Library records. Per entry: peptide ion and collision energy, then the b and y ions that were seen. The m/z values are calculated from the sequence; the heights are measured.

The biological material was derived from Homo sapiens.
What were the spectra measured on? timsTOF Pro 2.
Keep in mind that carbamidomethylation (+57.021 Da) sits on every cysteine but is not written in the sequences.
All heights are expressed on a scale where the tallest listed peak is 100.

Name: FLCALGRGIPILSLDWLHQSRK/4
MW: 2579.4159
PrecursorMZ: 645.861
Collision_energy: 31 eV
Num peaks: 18
438.2314 85 b8++
492.2275 58 b4
494.7735 73 b9++
599.8419 79 b11++
635.3386 93 y10++
655.3634 63 y5
656.3839 43 b12++
662.3331 52 b6
691.8806 65 y11++
748.4226 100 y12++
768.4475 35 y6
796.9490 38 y13++
875.4556 26 b8
954.5268 64 y7
988.5397 62 b9
988.5630 96 y17++
1069.5537 38 y8
1382.7539 49 y11

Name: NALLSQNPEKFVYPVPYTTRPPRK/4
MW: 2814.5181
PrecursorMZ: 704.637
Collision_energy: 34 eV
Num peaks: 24
249.1634 16 y4++
299.1714 45 b3
412.2554 31 b4
499.2875 38 b5
558.3196 49 y9++
607.8538 16 y10++
621.8275 48 b11++
627.3461 19 b6
656.3802 100 y11++
737.9119 89 y12++
741.3890 9 b7
752.8934 39 b13++
787.4461 35 y13++
838.4418 18 b8
860.9803 38 y14++
925.0278 32 y15++
967.4843 31 b9
1031.5359 25 b18++
1038.0754 30 y17++
1095.0969 49 y18++
1095.5793 29 b10
1115.6320 24 y9
1202.6422 35 y20++
1341.7162 14 b12

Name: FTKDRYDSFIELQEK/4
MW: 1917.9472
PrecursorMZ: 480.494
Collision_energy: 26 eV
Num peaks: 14
259.1526 44 y4++
276.1554 44 y2
404.2140 45 y3
507.2380 75 b8++
517.2980 39 y4
580.7722 100 b9++
637.3142 52 b10++
646.3406 50 y5
648.3464 41 b5
759.4247 67 y6
926.4366 32 b7
1013.4687 72 b8
1160.5371 41 b9
1402.6638 25 b11

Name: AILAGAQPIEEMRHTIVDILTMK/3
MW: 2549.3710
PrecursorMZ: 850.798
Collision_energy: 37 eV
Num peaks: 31
298.2125 88 b3
369.2496 29 b4
379.2010 48 y3
426.2711 19 b5
492.2850 41 y4
497.3082 49 b6
605.3691 24 y5
625.3668 100 b7
722.4196 25 b8
729.4020 38 y12++
809.9221 38 b15++
819.4645 39 y7
835.5036 37 b9
858.4446 66 y14++
932.5485 21 y8
963.5130 60 y16++
964.5462 44 b10
973.5118 60 b18++
1027.5422 51 y17++
1030.0538 44 b19++
1063.0608 47 y18++
1091.5715 34 y19++
1093.5887 30 b11
1127.0901 48 y20++
1137.1198 23 b21++
1170.6552 9 y10
1183.6322 45 y21++
1202.6400 47 b22++
1224.6293 15 b12
1240.1742 47 y22++
1380.7303 37 b13

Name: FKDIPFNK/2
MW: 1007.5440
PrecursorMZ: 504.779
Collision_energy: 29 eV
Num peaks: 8
261.1557 47 y2
391.1976 36 b3
504.2816 40 b4
505.2769 100 y4
618.3610 27 y5
733.3879 21 y6
748.4028 24 b6
862.4457 29 b7

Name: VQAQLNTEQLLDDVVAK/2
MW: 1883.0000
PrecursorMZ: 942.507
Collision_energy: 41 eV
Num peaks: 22
218.1499 90 y2
299.1714 65 b3
317.2183 52 y3
416.2867 21 y4
427.2299 54 b4
531.3137 32 y5
540.3140 78 b5
646.3406 42 y6
654.3569 100 b6
755.4046 58 b7
759.4247 66 y7
872.5088 40 y8
884.4472 84 b8
1000.5673 32 y9
1012.5058 46 b9
1125.5898 73 b10
1129.6100 65 y10
1230.6576 42 y11
1344.7006 86 y12
1353.7009 54 b12
1457.7845 41 y13
1656.8802 17 y15

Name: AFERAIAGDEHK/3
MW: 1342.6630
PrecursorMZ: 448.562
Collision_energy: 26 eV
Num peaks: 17
252.6319 42 b4++
284.1717 71 y2
413.2143 15 y3
498.7647 33 y9++
504.2565 40 b4
528.2413 34 y4
563.2860 100 y10++
575.2936 49 b5
585.2627 38 y5
599.2860 30 b11++
636.8202 40 y11++
656.2998 46 y6
688.3777 38 b6
759.4148 50 b7
769.3839 15 y7
931.4632 20 b9
1060.5059 17 b10

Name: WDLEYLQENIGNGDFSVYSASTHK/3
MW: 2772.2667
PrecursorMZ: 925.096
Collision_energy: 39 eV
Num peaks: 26
284.1717 59 y2
385.2194 31 y3
415.1976 51 b3
543.2885 74 y5
544.2402 89 b4
563.7800 59 y10++
630.3206 69 y6
706.8257 100 y13++
707.3035 47 b5
735.3364 75 y14++
791.8784 78 y15++
793.3839 43 y7
848.8999 7 y16++
913.4212 37 y17++
948.4462 67 b7
977.4505 45 y18++
979.4843 52 y9
1033.9926 38 y19++
1077.4888 13 b8
1115.5242 75 y20++
1126.5527 34 y10
1180.0455 54 y21++
1236.5875 95 y22++
1241.5797 28 y11
1304.6157 67 b10
1532.7017 43 b13

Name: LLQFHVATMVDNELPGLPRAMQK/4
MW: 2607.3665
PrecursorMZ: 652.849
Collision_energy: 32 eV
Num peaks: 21
320.1843 93 b5++
355.2340 33 b3
499.2842 56 y9++
521.2811 43 b9++
555.8262 66 y10++
628.3288 51 b11++
639.3613 25 b5
677.3690 100 y12++
730.4028 29 y6
734.8824 59 y13++
738.4297 27 b6
749.8716 46 b13++
784.4167 34 y14++
809.4669 12 b7
900.5084 16 y8
910.5145 41 b8
997.5612 27 y9
1041.5551 21 b9
1054.0430 33 y19++
1140.6234 20 b10
1255.6504 13 b11

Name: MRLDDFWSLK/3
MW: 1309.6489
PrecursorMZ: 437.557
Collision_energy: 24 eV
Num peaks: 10
260.1969 26 y2
347.2289 100 y3
401.2329 43 b3
516.2599 64 b4
533.3082 74 y4
590.3115 58 y9++
631.2868 92 b5
680.3766 47 y5
778.3552 58 b6
795.4036 47 y6

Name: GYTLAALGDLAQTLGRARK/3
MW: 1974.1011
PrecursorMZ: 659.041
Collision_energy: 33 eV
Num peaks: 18
221.0921 47 b2
322.1397 38 b3
435.2238 47 b4
506.2609 35 b5
557.3462 78 y10++
577.2980 27 b6
614.8597 80 y11++
643.3704 85 y12++
690.3821 24 b7
699.9124 52 y13++
700.4576 27 y6
735.4310 100 y14++
770.9495 98 y15++
827.4916 54 y16++
878.0154 40 y17++
929.5639 29 y8
1000.6010 20 y9
1285.7335 18 y12

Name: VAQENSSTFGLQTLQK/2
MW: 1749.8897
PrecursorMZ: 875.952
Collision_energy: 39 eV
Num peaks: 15
428.2140 51 b4
489.3031 37 y4
617.3617 43 y5
629.2889 36 b6
730.4457 65 y6
787.4672 86 y7
817.3687 75 b8
934.5356 43 y8
964.4371 75 b9
1035.5834 100 y9
1122.6154 57 y10
1209.6473 53 y11
1262.6012 43 b12
1363.6488 43 b13
1452.7329 42 y13

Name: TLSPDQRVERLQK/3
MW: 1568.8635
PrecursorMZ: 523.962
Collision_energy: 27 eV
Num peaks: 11
302.1711 9 b3
449.2431 14 b8++
513.7643 33 b9++
528.8173 14 y8++
544.3566 11 y4
586.3307 19 y9++
591.8149 15 b10++
634.8571 45 y10++
678.3731 100 y11++
734.9152 21 y12++
1026.5215 7 b9